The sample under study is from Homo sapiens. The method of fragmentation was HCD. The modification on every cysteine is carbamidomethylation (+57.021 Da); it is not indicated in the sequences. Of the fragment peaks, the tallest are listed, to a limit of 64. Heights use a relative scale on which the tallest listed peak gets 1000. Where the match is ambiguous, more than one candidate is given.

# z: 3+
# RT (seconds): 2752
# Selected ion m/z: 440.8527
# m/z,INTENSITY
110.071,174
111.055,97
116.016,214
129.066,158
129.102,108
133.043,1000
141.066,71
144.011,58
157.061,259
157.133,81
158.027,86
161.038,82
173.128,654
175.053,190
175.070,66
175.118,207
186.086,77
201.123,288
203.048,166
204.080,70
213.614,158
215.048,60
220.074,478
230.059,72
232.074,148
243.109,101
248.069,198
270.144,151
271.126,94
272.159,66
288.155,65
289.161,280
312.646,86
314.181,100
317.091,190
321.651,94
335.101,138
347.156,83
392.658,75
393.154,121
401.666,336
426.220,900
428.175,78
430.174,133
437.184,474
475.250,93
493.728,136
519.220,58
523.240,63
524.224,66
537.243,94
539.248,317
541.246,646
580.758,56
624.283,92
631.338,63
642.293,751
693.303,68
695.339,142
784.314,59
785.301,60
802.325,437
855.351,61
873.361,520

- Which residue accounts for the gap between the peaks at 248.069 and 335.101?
  The residue mass of serine (S) is 87.032, which matches the gap of 87.032.

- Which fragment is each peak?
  {"y1 +R": 175.118, "y2 +N": 289.161, "y3 +H": 426.220, "y3++": 213.614, "y4 +N[+0.9840]": 541.246, "y4++": 271.126, "y5 +T": 642.293, "y5++": 321.651, "y6 +C": 802.325, "y6++": 401.666, "y7 +A": 873.361, "y7++": 437.184, "y8++ +L": 493.728, "y9++ +S": 537.243, "y10++ +S": 580.758, "b2 +CS": 248.069, "b3 +S": 335.101, "b5 +LA": 519.220, "y4-NH3": 524.224, "y5-H2O": 624.283, "y5-H2O++": 312.646, "y6-H2O": 784.314, "y6-NH3": 785.301, "y6-H2O++": 392.658, "y6-NH3++": 393.154, "y7-H2O": 855.351, "y7-H2O++": 428.175, "b2-H2O": 230.059, "b3-H2O": 317.091, "b4-H2O": 430.174, "a1": 133.043, "a2": 220.074, "SS-H2O internal": 157.061, "SL-CO internal": 173.128, "SS internal": 175.070, "SL internal": 201.123, "AC-CO internal": 204.080, "AC internal": 232.074, "SSL-H2O internal": 270.144, "SLA internal": 272.159, "SSL internal": 288.155, "H immonium": 110.071}

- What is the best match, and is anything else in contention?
  CSSLACTN[+0.9840]HNR (0.99)

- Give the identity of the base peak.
  m/z 133.043 corresponds to a1, i.e. the first residue (C), charge 1+, minus CO.

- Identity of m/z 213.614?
  The ion y3++ accounts for m/z 213.614: the last 3 residues (HNR), charge 2+.

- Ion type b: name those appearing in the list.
  b2, b3 and b5.